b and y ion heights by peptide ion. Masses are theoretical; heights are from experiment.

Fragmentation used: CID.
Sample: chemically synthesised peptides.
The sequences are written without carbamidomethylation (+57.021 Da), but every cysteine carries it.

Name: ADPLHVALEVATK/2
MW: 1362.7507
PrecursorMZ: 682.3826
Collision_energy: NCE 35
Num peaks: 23
248.160 1 y2
284.124 1 b3
319.198 2 y3
397.208 1 b4
418.266 4 y4
484.282 21 y9^2+
534.267 7 b5
540.824 1 y10^2+
547.309 3 y5
589.351 100 y11^2+
633.336 10 b6
646.864 2 y12^2+
660.393 5 y6
704.373 2 b7
731.430 21 y7
817.457 2 b8
830.498 17 y8
946.499 4 b9
967.557 14 y9
1045.568 3 b10
1080.641 2 y10
1116.605 3 b11
1177.694 1 y11

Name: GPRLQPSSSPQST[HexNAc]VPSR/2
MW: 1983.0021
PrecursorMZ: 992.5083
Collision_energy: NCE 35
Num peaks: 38
311.183 17 b3
359.204 36 y3
424.267 11 b4
458.272 13 y4
504.267 1 b10^2+
537.775 1 y8^2+
552.325 37 b5
568.296 4 b11^2+
611.812 1 b12^2+
649.378 2 b6
736.410 11 b7
762.399 8 y5
763.876 3 b13^2+
780.879 2 y13^2+
823.442 11 b8
837.421 2 y14^2+
849.431 15 y6
861.936 3 b15^2+
905.453 3 b16^2+
910.474 29 b9
915.471 69 y15^2+
963.998 10 y16^2+
977.490 99 y7
1007.527 1 b10
1074.543 45 y8
1135.585 18 b11
1161.575 30 y9
1222.617 6 b12
1248.607 17 y10
1335.639 8 y11
1432.691 100 y12
1526.745 6 b13
1560.750 16 y13
1625.813 29 b14
1673.834 37 y14
1722.866 15 b15
1809.898 10 b16
1829.935 11 y15

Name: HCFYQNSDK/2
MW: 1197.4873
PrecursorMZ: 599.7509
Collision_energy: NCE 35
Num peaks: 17
262.140 3 y2
298.097 22 b2
349.172 3 y3
445.165 6 b3
463.215 6 y4
469.185 1 b7^2+
526.698 3 b8^2+
531.221 12 y8^2+
591.273 100 y5
608.229 4 b4
736.287 7 b5
754.337 17 y6
850.330 4 b6
901.405 52 y7
937.362 6 b7
1052.389 16 b8
1061.436 42 y8

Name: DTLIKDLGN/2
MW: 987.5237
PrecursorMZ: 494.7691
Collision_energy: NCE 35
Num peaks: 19
190.082 7 y2
217.082 16 b2
286.176 2 b5^2+
303.166 3 y3
330.166 34 b3
343.690 2 b6^2+
386.732 23 y7^2+
400.232 4 b7^2+
418.193 10 y4
428.742 10 b8^2+
437.256 7 y8^2+
443.250 47 b4
546.288 91 y5
571.345 4 b5
659.372 100 y6
686.372 3 b6
772.456 52 y7
799.456 27 b7
856.477 22 b8

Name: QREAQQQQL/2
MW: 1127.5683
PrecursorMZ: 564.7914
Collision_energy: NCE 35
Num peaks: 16
243.127 8 b4^2+
260.160 12 y2
285.167 8 b2
371.186 14 b6^2+
388.219 8 y3
414.210 3 b3
435.215 20 b7^2+
485.247 16 b4
499.244 100 b8^2+
516.278 12 y4
613.305 26 b5
644.336 5 y5
715.373 3 y6
741.364 24 b6
844.416 8 y7
869.422 28 b7

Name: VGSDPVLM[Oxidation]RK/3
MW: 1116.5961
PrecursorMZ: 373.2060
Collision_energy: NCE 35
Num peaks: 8
157.097 4 b2
359.156 8 b4
380.231 31 y6^2+
437.744 2 y7^2+
481.260 34 y8^2+
486.253 1 b9^2+
509.771 100 y9^2+
563.333 2 y4

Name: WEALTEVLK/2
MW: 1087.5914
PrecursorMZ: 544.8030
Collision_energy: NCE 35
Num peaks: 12
260.197 4 y2
316.129 33 b2
351.723 1 y6^2+
359.265 3 y3
387.166 10 b3
488.308 6 y4
500.250 4 b4
589.356 15 y5
702.440 19 y6
773.477 100 y7
902.519 8 y8
942.493 2 b8

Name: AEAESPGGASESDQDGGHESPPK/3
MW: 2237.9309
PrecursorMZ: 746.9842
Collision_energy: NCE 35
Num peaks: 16
272.124 3 b3
341.218 2 y3
401.167 3 b4
404.701 1 y8^2+
428.250 1 y4
488.199 7 b5
585.251 3 b6
735.311 10 y14^2+
770.332 1 b9
799.340 4 y16^2+
827.851 7 y17^2+
876.377 100 y18^2+
919.893 53 y19^2+
949.867 1 b20^2+
984.414 21 y20^2+
1019.933 61 y21^2+

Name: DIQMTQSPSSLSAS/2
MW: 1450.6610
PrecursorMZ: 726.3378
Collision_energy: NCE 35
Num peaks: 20
229.118 3 b2
264.119 6 y3
357.177 36 b3
377.203 6 y4
464.235 6 y5
488.217 55 b4
551.267 9 y6
589.265 79 b5
648.320 88 y7
717.324 64 b6
735.352 100 y8
804.356 79 b7
863.411 36 y9
901.408 9 b8
964.458 73 y10
988.440 12 b9
1075.472 6 b10
1095.499 15 y11
1188.557 30 b11
1275.589 12 b12